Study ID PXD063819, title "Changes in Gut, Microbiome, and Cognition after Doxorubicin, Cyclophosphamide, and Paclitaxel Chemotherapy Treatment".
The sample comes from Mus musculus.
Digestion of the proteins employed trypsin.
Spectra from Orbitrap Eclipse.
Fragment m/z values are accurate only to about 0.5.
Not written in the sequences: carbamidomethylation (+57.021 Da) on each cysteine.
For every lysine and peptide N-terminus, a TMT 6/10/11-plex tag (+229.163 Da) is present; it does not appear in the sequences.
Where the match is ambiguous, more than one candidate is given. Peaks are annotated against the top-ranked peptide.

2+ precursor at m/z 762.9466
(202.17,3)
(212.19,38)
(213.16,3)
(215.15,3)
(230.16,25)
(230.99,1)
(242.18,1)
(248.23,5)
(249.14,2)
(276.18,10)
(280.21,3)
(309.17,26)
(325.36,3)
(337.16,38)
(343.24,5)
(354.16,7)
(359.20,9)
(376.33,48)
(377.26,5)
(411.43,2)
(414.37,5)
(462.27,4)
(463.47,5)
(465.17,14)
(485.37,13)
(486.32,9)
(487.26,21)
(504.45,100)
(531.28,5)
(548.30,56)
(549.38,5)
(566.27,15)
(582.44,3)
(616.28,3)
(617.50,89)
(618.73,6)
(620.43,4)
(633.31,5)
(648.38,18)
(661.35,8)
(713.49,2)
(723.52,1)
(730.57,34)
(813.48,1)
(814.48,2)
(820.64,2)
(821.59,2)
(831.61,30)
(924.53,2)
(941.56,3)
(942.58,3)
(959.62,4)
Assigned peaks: y1 (376.33), y4(2+) (337.16), b2 (487.26), b3 (616.28), y1-17 (359.20), y1 iso1 (377.26)
Interpretation: RTEHVAEPK (60%)